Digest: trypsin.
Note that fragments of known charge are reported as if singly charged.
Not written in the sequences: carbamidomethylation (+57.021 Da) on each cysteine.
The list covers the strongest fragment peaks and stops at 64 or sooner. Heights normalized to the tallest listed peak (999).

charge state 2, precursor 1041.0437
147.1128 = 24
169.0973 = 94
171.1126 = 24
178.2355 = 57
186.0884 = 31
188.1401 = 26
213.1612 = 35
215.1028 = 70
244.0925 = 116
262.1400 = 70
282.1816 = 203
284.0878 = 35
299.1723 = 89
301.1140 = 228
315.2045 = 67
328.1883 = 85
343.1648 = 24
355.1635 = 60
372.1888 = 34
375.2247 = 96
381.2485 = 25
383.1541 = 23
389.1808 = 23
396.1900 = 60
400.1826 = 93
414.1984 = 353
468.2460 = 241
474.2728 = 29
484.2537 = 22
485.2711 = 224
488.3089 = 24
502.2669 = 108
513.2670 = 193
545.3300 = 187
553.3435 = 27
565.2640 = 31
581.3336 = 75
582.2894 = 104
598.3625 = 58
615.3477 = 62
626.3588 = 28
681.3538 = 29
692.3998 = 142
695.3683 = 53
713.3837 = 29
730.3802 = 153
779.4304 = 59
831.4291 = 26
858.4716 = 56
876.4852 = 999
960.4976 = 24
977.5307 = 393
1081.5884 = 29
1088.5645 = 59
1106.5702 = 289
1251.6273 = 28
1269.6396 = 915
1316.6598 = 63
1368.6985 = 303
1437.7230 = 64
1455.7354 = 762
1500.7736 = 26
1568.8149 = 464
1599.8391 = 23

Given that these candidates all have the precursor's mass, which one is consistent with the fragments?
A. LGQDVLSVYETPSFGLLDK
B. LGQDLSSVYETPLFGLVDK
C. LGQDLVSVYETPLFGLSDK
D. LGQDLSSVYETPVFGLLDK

Answer: A, LGQDVLSVYETPSFGLLDK.

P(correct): 99%
Ions assigned:
y1 +K: 147.1128
y2 +D: 262.1400
y3 +L: 375.2247
y4 +L: 488.3089
y5 +G: 545.3300
y6 +F: 692.3998
y7 +S: 779.4304
y8 +P: 876.4852
y9 +T: 977.5307
y10 +E: 1106.5702
y11 +Y: 1269.6396
y12 +V: 1368.6985
y13 +S: 1455.7354
y14 +L: 1568.8149
b2 +LG: 171.1126
b3 +Q: 299.1723
b4 +D: 414.1984
b5 +V: 513.2670
b6 +L: 626.3588
b7 +S: 713.3837
y8-H2O: 858.4716
y9-NH3: 960.4976
y10-H2O: 1088.5645
y11-H2O: 1251.6273
y13-H2O: 1437.7230
b4-H2O: 396.1900
b7-H2O: 695.3683
a5: 485.2711
GQ internal: 186.0884
VL internal: 213.1612
DV internal: 215.1028
QD internal: 244.0925
GQD internal: 301.1140
DVL internal: 328.1883
PSFG internal: 389.1808
GQDV internal: 400.1826
PSFGL internal: 502.2669
PSFGLL internal: 615.3477